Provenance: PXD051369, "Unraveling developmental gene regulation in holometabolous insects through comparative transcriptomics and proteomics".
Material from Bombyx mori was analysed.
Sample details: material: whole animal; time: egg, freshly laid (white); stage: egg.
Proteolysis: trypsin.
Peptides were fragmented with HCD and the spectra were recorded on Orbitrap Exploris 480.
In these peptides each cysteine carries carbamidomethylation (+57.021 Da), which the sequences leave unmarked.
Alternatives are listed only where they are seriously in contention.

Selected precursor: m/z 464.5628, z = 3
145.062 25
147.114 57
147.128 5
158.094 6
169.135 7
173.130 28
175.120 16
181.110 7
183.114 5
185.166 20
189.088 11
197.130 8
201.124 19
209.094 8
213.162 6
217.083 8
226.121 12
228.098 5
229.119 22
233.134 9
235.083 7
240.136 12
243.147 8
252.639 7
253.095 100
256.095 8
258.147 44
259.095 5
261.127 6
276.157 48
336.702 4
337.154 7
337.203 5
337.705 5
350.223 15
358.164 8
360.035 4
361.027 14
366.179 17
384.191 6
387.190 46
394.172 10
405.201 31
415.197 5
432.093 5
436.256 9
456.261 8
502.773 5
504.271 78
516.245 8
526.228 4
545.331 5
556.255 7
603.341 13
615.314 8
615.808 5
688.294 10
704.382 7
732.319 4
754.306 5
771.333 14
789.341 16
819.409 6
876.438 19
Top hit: GSENKGDTVVEEK
How sure: 0.99
Could also be: none in contention
PTMs: none | Precursor mass error: +6.4 ppm | Explained intensity: 60% | Cleavages seen: 10 of 12 | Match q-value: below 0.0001 | Precursor neutral mass: 1390.667 Da
What each peak is:
145.062 25 b2
147.114 57 y1
147.128 5 ?
158.094 6 ?
169.135 7 ?
173.130 28 internal TV-CO
175.120 16 ?
181.110 7 ?
183.114 5 internal TV-H2O
185.166 20 ?
189.088 11 internal SE-CO
197.130 8 ?
201.124 19 internal TV
209.094 8 ?
213.162 6 ?
217.083 8 internal SE
226.121 12 ?
228.098 5 ?
229.119 22 internal VE
233.134 9 ?
235.083 7 ?
240.136 12 ?
243.147 8 internal NK
252.639 7 y4²⁺
253.095 100 ?
256.095 8 b3-H2O
258.147 44 y2-H2O
259.095 5 internal EE
261.127 6 ?
276.157 48 y2
336.702 4 ?
337.154 7 ?
337.203 5 ?
337.705 5 ?
350.223 15 ?
358.164 8 internal VEE
360.035 4 ?
361.027 14 ?
366.179 17 ?
384.191 6 ?
387.190 46 y3-H2O
394.172 10 ?
405.201 31 y3
415.197 5 internal NKGD
432.093 5 ?
436.256 9 ?
456.261 8 ?
502.773 5 y9²⁺
504.271 78 y4
516.245 8 b5
526.228 4 ?
545.331 5 ?
556.255 7 ?
603.341 13 y5
615.314 8 y11-H2O²⁺
615.808 5 ?
688.294 10 b7
704.382 7 y6
732.319 4 ?
754.306 5 ?
771.333 14 b8-H2O
789.341 16 b8
819.409 6 y7
876.438 19 y8